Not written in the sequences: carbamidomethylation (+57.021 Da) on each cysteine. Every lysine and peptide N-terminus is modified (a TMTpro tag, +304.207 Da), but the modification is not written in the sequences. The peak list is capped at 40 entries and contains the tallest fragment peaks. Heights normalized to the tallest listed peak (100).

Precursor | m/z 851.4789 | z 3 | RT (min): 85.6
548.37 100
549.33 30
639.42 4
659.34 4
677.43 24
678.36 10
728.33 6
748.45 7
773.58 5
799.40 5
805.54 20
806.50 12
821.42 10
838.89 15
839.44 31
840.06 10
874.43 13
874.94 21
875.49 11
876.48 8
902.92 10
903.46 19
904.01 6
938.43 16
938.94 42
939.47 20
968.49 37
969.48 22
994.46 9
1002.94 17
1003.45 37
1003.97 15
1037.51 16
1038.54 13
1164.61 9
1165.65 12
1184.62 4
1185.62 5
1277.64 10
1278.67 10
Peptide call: SAADTAFPVLGTQLAGAEPK
Probability: 90%
Monoisotopic mass: 2551.4143 Da
Precursor error: +0.2 ppm
Backbone bonds with an ion: 9 of 19
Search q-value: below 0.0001
Protein: LytR/CpsA/Psr regulator C-terminal domain-containing protein (KY5_3922, A0A291QAV7)
Position in protein: 155-174
Protein's organism: Streptomyces formicae
Precursor neutral mass: 2551.415 Da
Residues the ladder does not order: S1-A6, P8-V9, G11-L14, P19-K20
Annotation: 548.37 y2; 549.33 y2 iso1; 639.42 b10^2; 677.43 y3; 678.36 y3 iso1; 748.45 y4; 773.58 b13-18^2; 805.54 y5; 806.50 y5 iso1; 821.42 b6; 839.44 b14^2; 874.94 b15^2; 876.48 y6; 903.46 b16^2; 938.94 b17^2; 968.49 b7; 969.48 b7 iso1; 1003.45 b18^2; 1037.51 a8; 1164.61 b9; 1277.64 b10; 1278.67 b10 iso1

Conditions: Sample source (organism): Streptomyces formicae. The sample: material: whole-cell biomass; medium: SFM agar; time: 5 days growth. Digestion enzyme: trypsin. Spectra were recorded on Orbitrap Eclipse using CID fragmentation. The fragment scans are low resolution (about ±0.5 m/z).